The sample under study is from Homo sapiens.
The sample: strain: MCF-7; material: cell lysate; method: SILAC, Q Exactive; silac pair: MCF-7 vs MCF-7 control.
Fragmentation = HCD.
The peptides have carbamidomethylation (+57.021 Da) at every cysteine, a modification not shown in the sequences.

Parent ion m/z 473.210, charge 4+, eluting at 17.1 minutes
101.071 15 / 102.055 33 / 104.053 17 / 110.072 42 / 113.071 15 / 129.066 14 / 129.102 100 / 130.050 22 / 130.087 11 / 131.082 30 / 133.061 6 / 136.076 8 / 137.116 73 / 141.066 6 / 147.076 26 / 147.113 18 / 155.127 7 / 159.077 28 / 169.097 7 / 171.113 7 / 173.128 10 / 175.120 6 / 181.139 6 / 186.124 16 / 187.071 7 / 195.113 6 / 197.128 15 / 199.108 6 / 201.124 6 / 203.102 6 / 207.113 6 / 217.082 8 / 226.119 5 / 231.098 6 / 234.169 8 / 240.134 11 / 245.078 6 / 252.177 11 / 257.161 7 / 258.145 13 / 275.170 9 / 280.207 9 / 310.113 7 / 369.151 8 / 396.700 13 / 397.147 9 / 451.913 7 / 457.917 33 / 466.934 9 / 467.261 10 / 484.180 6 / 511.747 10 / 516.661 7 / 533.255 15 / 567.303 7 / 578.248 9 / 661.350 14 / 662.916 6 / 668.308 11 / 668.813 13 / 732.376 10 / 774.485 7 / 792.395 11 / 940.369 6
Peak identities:
101.071  imm(Q)
102.055  imm(E)
104.053  imm(M)
110.072  imm(H)
129.102  y1-18
130.087  y1-17
131.082  a2
141.066  b2-18
147.113  y1
159.077  b2
257.161  y2-18
258.145  y2-17
275.170  y2
310.113  int(GDH)
396.700  y6(2+)
397.147  int(SGDH)
511.747  y8(2+)
533.255  y4
661.350  y5
668.308  y11(2+)
668.813  y11(2+)+i
792.395  y6
Sequence: ASSGDHPTDTEMKEEQK [99%]
Theoretical neutral mass: 1888.8109 Da
Intensity explained: 48%
Neutral mass: 1888.811 Da
Stretches of unproven order: A1-S2, S3-H6, P7-D9, T10-E11